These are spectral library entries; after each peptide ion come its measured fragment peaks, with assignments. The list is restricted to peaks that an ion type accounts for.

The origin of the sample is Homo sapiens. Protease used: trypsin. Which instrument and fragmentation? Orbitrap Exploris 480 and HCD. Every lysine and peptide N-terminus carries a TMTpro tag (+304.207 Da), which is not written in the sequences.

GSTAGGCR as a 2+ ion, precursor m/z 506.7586
112.09 37 R-NH3 immonium
158.09 33 y1-NH3
175.12 100 y1
261.10 20 y2-NH3
305.21 6 whole tag
318.12 9 y3-NH3
362.24 8 b1
375.14 22 y4-NH3
392.17 16 y4
446.18 10 y5-NH3
463.21 20 y5
532.30 12 b3-H2O
547.23 7 y6-NH3
550.32 26 b3
564.26 7 y6
593.36 8 a4
621.35 8 b4
651.29 13 y7
Posterior probability: 99%

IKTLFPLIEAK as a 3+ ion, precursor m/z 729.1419
120.08 91 F immonium
305.21 100 whole tag
358.21 8 internal LFP
390.30 19 a1
418.30 46 b1
451.32 59 y1
476.33 21 b3++
522.36 26 y2
532.87 16 b4++
606.40 23 b5++
651.40 26 y3
764.48 16 y4
974.62 9 y6
Posterior probability: 99%

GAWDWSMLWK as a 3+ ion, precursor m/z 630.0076
159.09 100 W immonium
191.09 4 internal SM-CO
219.08 5 internal SM
305.22 10 whole tag
310.69 11 y2-NH3++
362.24 13 b1
433.27 17 b2
451.32 61 y1
591.36 4 a3
619.35 18 b3
620.38 6 y2-NH3
637.40 48 y2
734.38 62 b4
750.49 10 y3
892.46 5 a5
920.46 7 b5
979.49 5 a6
989.48 21 b6-H2O
1007.49 12 b6
Posterior probability: 99%

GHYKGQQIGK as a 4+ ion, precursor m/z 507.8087
110.07 70 H immonium
136.08 100 Y immonium
186.09 6 internal GQ
250.15 38 b2++
305.21 54 whole tag
331.68 9 b3++
362.24 50 b1
365.56 11 b4+++
384.56 15 b5+++
427.25 18 b6+++
451.32 28 y1
469.94 7 b7+++
471.30 23 a2
490.33 4 y2-H2O
499.29 80 b2
547.83 10 b4++
576.34 11 b5++
596.37 6 internal YK
618.39 7 internal KGQ
621.43 32 y3
634.36 6 a3
640.37 14 b6++
662.36 9 b3
704.40 5 b7++
732.46 9 y4-NH3
749.48 9 y4
Posterior probability: 99%